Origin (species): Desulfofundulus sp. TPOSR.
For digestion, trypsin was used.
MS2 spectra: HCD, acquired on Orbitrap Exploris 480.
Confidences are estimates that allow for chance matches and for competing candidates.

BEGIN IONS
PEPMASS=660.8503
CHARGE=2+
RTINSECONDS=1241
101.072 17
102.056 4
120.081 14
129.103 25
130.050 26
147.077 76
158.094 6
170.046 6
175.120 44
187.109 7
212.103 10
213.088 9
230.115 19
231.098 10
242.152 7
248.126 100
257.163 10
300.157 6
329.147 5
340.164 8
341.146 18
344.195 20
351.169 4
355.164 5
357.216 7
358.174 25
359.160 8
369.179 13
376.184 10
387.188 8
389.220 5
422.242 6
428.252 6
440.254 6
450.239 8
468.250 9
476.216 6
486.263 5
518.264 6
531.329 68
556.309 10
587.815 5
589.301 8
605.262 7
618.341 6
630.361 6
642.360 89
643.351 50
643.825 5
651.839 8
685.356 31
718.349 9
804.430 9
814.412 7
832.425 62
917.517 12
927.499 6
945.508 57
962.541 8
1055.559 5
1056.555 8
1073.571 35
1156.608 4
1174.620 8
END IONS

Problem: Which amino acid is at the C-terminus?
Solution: Q, glutamine.

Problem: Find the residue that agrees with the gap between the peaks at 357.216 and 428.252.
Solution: The step is 71.036; alanine (A) has residue mass 71.037 and matches it.

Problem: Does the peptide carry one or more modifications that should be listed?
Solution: Nope.

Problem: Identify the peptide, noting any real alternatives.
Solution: KVEAGAEFIQTQ
Confidence: almost certain, 99%
Other possibilities: nothing close

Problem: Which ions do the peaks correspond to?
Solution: y2 (248.13); y1 (147.08); b8 (832.43); b9 (945.51); b10 (1073.57); b7 (685.36); y1-NH3 (130.05); y3-H2O (358.17); y2-H2O (230.12); imm. Q (101.07); imm. F (120.08); a9 (917.52); b6 (556.31); y3 (376.18); y2-NH3 (231.10); a8 (804.43); b5-NH3 (468.25); b11 (1174.62); y3-NH3 (359.16); precursor-H2O++ (651.84); b8-H2O (814.41); b3 (357.22); int IQ (242.15); int EFIQ (518.26); b9-H2O (927.50); b4 (428.25); int VEA (300.16); int EAGA (329.15); b11++ (587.82); int FIQ (389.22); b10-H2O (1055.56); b11-H2O (1156.61); imm. E (102.06)

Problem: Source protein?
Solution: Methylenetetrahydrofolate reductase (GFC01_12515, A0A6N7ISN0, Desulfofundulus thermobenzoicus), residues 180 to 191 (not unique: other genes encoding it, 1).

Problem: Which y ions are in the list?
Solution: y1, y2 and y3.

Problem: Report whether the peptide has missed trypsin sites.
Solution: The peptide has 1, after K1.